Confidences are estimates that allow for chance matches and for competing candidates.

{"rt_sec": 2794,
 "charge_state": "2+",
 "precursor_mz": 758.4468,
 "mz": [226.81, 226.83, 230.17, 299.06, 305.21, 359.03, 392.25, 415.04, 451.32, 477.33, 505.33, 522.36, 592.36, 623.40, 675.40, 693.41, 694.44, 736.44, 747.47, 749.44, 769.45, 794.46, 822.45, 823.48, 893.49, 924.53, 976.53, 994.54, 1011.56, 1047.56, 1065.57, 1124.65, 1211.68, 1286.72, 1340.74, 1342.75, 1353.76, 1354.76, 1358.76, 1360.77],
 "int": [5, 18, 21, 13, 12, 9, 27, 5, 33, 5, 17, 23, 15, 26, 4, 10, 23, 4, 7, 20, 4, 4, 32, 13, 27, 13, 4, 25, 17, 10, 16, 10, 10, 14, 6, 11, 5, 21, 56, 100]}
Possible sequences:
- [+304.2071]-SLSTEATAK[+304.2071] | confident
Formula: C53[13C]14H116N12[15N]4O22 | Calculated mass: 1514.8801 Da | Precursor error: -0.7 ppm | Bonds covered: 8 of 8 | Stretches of unproven order: none
Labelled peaks:
tag ion: 305.21
b1: 392.25
y1: 451.32
a2: 477.33
b2: 505.33
y2: 522.36
b3: 592.36
y3: 623.40
b4-H2O: 675.40
b4: 693.41
y4: 694.44
parent-H2O++: 749.44
a5: 794.46
b5: 822.45
y5: 823.48
b6: 893.49
y6: 924.53
b7-H2O: 976.53
b7: 994.54
y7: 1011.56
b8-H2O: 1047.56
b8: 1065.57
y8: 1124.65

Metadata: Protease used: trypsin. MS/MS acquired on Orbitrap Fusion Lumos.